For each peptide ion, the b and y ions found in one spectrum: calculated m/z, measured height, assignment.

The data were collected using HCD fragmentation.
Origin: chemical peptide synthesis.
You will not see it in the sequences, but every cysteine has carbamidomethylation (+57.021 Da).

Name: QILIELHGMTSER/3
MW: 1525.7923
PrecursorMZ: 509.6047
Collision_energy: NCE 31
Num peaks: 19
175.119 100 y1
196.100 1 y3^2
242.150 11 b2
391.194 3 y3
409.185 43 y7^2
424.255 4 b7^2
452.766 1 b8^2
465.727 6 y8^2
492.241 31 y4
530.248 12 y9^2
586.790 15 y10^2
623.282 6 y5
643.332 10 y11^2
680.303 32 y6
699.874 4 y12^2
817.362 17 y7
847.504 1 b7
930.446 4 y8
1059.489 1 y9

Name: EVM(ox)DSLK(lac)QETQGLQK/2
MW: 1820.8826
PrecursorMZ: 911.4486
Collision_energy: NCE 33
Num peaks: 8
147.113 40 y1
229.118 37 b2
275.171 50 y2
445.277 71 y4
674.383 45 y6
803.426 58 y7
931.484 63 y8
1131.600 100 y9

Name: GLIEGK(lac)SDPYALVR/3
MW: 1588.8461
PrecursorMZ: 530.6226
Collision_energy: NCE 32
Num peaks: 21
171.113 27 b2
175.119 84 y1
194.139 5 y3^2
229.658 1 y4^2
274.187 14 y2
284.197 24 b3
335.692 4 b6^2
359.716 35 y6^2
387.271 14 y3
413.239 37 b4
417.229 31 y7^2
458.309 100 y4
470.261 23 b5
560.803 5 y9^2
621.372 41 y5
670.377 10 b6
710.378 1 y12^2
718.425 85 y6
833.452 15 y7
872.436 4 b8
920.484 18 y8